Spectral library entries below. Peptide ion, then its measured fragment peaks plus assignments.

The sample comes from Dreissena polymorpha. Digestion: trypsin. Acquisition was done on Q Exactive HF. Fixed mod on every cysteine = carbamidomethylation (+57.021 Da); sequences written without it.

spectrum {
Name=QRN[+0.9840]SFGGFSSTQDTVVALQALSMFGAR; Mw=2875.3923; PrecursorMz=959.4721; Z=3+
201.123,11 int(TV)
212.849,12
242.149,12 int(LQ)
258.159,11
285.166,14 b2
286.145,10
303.178,26 y3
313.186,12 int(ALQ)
327.130,13 int(TQD-18)
345.140,11 int(TQD)
400.194,22 b3
450.246,26 y4
487.224,8 b4
581.286,24 y5
634.293,11 b5
668.319,67 y6
691.321,13 b6
707.308,13 b13(2+)
731.313,10 b7-17
739.818,11
740.318,14
748.341,11 b7
748.826,31 b14-18(2+)
749.324,37 b14-17(2+)
757.828,22 b14(2+)
775.846,8
781.404,59 y7
784.357,9
793.369,9
798.355,19 b15-18(2+)
807.365,16 b15(2+)
852.441,87 y8
854.437,9
856.900,10 b16(2+)
878.382,11 b8-17
892.411,9 b17(2+)
895.408,23 b8
899.440,9
928.526,15
962.484,9 y9-18
963.482,15 y9-17
964.457,13
965.424,10 b9-17
980.498,92 y9
982.461,24
1069.489,17
1070.512,10
1093.582,64 y10
1095.568,11
1146.634,12
1147.613,13
1153.507,9 b11-17
1164.620,100 y11
1170.523,16 b11
1263.689,95 y12
1295.655,24
1296.644,25 y25(2+)
1298.596,16 b12
1362.766,15 y13
1413.603,12 b13
1463.808,11 y14
1472.771,10
1585.716,9 a15
1613.713,10 b15
}
P(correct): 95%